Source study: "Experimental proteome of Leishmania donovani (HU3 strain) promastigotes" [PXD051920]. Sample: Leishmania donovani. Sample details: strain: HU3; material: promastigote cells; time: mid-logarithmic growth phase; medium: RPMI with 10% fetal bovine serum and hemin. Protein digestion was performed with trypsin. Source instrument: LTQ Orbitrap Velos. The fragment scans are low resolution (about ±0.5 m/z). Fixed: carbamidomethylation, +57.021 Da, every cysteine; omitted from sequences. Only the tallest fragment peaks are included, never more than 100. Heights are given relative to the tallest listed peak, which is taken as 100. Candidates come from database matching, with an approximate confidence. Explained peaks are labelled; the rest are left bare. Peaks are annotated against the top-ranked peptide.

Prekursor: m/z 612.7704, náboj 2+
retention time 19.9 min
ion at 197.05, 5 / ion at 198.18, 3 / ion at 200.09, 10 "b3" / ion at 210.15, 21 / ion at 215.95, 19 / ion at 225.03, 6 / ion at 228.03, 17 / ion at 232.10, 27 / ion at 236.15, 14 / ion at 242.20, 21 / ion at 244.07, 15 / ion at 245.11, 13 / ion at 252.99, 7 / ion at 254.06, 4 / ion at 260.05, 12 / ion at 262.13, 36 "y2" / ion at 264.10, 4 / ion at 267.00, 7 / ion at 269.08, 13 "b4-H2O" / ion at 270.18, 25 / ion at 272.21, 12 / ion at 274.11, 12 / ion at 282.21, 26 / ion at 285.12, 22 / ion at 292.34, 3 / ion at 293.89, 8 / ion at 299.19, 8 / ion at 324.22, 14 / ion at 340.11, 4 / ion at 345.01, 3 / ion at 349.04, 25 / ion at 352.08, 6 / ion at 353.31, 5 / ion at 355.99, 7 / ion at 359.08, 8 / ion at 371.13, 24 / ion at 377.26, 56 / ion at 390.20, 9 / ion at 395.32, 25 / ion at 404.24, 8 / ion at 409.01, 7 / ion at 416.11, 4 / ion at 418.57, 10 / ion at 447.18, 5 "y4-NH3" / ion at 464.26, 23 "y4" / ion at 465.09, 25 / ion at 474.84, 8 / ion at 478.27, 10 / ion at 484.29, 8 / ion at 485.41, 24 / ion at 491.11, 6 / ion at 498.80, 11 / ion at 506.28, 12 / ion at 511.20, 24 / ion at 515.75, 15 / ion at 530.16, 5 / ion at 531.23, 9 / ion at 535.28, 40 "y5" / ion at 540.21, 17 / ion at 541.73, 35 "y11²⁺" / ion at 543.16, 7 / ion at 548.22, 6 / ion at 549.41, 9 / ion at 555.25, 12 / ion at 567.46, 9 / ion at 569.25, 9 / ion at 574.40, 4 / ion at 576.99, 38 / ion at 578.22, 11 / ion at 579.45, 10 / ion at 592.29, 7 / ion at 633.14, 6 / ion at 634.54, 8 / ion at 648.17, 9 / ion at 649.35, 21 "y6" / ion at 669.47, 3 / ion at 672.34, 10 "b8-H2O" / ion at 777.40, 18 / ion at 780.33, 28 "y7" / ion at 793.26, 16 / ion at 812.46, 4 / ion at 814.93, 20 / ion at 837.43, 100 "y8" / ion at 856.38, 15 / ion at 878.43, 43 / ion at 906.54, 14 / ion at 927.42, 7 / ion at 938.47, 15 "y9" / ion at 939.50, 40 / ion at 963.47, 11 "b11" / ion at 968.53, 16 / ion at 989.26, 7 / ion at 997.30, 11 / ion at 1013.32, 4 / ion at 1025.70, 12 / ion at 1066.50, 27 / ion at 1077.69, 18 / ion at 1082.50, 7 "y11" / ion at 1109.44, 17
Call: AAGSTGMNADSSR (confident)
Modifications: none; Theoretical neutral mass: 1223.5201 Da; Mass error: +5.0 ppm; Explained intensity: 24%; Cleavages seen: 9 of 12; Measured neutral mass: 1223.526 Da; Order not fixed by the main ion series: D10-S11, S12-R13